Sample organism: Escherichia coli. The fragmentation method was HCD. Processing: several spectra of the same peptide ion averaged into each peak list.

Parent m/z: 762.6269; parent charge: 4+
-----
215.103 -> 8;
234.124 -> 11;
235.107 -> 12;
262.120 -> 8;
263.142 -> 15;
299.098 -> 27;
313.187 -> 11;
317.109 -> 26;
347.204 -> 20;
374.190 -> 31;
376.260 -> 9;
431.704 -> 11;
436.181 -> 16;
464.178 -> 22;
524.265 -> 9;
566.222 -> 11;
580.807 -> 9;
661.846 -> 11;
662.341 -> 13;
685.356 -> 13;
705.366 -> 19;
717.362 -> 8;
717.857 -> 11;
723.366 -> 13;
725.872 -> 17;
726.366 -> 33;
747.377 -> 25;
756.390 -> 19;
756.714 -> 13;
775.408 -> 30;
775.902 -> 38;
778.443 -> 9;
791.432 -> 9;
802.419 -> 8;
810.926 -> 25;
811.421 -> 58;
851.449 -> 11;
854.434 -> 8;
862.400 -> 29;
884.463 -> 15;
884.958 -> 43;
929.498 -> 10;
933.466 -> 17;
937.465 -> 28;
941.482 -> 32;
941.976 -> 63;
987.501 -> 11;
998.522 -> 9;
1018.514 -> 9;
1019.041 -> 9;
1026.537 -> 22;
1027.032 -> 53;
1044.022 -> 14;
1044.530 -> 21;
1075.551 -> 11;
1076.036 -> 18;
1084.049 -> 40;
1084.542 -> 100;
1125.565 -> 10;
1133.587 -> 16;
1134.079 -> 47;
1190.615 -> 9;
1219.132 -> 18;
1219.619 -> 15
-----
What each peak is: [(215.103, "VD internal"), (234.124, "NF-CO internal"), (262.120, "NF internal"), (299.098, "b3-H2O"), (317.109, "b3"), (347.204, "y3"), (374.190, "y6^2"), (431.704, "y7^2"), (436.181, "a4"), (464.178, "b4"), (524.265, "y9^2"), (580.807, "y10^2"), (662.341, "y11^2"), (717.362, "y12-H2O^2"), (717.857, "y12-NH3^2"), (723.366, "y19^3"), (726.366, "y12^2"), (747.377, "y6"), (756.390, "y20^3"), (756.714, "y20^3 iso1"), (775.902, "y13^2"), (802.419, "y14-H2O^2"), (811.421, "y14^2"), (862.400, "y7"), (884.958, "y15^2"), (933.466, "y16-NH3^2"), (941.976, "y16^2"), (998.522, "y17^2"), (1018.514, "y18-NH3^2"), (1027.032, "y18^2"), (1075.551, "y19-H2O^2"), (1076.036, "y19-NH3^2"), (1084.542, "y19^2"), (1125.565, "y20-NH3^2"), (1134.079, "y20^2"), (1190.615, "y21^2"), (1219.132, "y22^2"), (1219.619, "y22^2 iso1")]
Best candidate: N[Deamidated]SNFFGLVDGLNFAVQYLGKN[Deamidated]ERDTAR
Assignment confidence: 55%
Close rivals: NSN[Deamidated]FFGLVDGLNFAVQYLGKN[Deamidated]ERDTAR, probability 45%
Localization is not certain.
Source protein: Outer membrane porin F (ompF, P02931)
Taxon: Escherichia coli